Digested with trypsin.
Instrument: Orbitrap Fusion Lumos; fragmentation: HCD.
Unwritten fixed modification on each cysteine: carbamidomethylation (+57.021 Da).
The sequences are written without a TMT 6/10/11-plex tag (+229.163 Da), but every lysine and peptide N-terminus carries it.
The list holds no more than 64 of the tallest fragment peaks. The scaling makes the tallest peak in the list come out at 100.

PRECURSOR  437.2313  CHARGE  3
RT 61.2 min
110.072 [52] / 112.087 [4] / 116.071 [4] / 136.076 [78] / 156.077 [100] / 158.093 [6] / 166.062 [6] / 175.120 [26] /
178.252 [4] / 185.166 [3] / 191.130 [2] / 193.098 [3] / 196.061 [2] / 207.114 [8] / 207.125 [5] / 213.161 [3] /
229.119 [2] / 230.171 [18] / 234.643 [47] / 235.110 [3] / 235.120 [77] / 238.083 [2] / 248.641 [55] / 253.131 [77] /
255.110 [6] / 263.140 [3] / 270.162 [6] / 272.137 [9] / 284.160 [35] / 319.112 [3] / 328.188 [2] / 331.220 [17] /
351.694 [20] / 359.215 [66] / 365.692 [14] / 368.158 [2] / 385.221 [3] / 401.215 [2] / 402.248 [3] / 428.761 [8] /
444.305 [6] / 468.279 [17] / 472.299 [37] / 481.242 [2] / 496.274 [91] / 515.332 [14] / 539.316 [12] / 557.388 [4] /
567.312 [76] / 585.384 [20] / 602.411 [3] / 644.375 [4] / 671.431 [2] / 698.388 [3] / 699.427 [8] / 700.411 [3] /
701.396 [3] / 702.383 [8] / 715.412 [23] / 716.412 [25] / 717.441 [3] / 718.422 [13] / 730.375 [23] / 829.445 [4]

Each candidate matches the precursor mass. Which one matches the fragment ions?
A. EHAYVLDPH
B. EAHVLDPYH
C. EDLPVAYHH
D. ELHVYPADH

Final answer: A, EHAYVLDPH.

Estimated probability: 99%
Assignments: y1 156.08 | b2 496.27 | immonium Y 136.08 | y2 253.13 | y2-H2O 235.12 | b3 567.31 | b1 359.22 | b2++ 248.64 | immonium H 110.07 | b3++ 284.16 | b4 730.38 | tag ion 230.17 | a2 468.28 | a1 331.22 | b4++ 365.69 | a3 539.32 | AY-CO internal 207.11 | a4 702.38 | b5 829.45 | YV internal 263.14 | AY internal 235.11 | VL-CO internal 185.17 | VL internal 213.16 | y3 368.16 | LD internal 229.12 | y4 481.24 | VLD internal 328.19